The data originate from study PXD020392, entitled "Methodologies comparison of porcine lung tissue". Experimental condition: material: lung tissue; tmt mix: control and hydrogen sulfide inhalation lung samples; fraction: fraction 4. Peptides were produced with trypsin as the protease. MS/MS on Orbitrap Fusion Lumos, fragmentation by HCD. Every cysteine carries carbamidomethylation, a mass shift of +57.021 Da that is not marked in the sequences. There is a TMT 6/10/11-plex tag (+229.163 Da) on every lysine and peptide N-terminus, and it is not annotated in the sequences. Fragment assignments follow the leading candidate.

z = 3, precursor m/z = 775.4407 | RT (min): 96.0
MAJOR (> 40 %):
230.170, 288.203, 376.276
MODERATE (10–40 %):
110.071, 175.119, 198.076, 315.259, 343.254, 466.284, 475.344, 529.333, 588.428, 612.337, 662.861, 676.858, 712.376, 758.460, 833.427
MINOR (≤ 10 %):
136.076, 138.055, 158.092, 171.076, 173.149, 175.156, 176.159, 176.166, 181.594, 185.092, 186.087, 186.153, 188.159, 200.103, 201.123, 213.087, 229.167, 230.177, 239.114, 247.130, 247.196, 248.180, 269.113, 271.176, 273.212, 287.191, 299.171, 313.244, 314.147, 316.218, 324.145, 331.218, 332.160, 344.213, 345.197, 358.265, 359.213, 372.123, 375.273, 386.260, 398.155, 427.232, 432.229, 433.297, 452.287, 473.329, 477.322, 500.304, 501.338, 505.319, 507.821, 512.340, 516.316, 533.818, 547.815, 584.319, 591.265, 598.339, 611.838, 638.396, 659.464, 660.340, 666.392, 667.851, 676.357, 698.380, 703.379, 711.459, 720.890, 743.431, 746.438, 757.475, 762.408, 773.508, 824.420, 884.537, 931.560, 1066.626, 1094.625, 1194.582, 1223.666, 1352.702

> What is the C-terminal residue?
That is lysine (K).

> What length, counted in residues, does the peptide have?
It contains 14 residues.

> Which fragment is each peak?
- y(1), 376.276
- y(2), 475.344
- y(3), 588.428
- y(4), 659.464
- y(5), 773.508
- b(1), 344.213
- b(4), 931.560
- b(4)^2+, 466.284
- b(5), 1094.625
- b(5)^2+, 547.815
- b(6), 1223.666
- b(6)^2+, 612.337
- b(7), 1352.702
- b(7)^2+, 676.858
- b(8)^2+, 712.376
- b(10)^2+, 833.427
- y(1)-H2O, 358.265
- y(6)-NH3, 884.537
- b(7)-H2O^2+, 667.851
- b(10)-H2O^2+, 824.420
- a(1), 316.218
- a(5), 1066.626
- int NAI, 299.171
- int AQN, 314.147
- int QNAI, 427.232
- immonium Y, 136.076
- tag ion, 230.170

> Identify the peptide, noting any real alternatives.
NKTEYEEAQNAIVK 99%

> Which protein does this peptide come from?
DNA mismatch repair protein (A0A480QJ35), residues 566 to 579 (not unique: other genes encoding it, 16).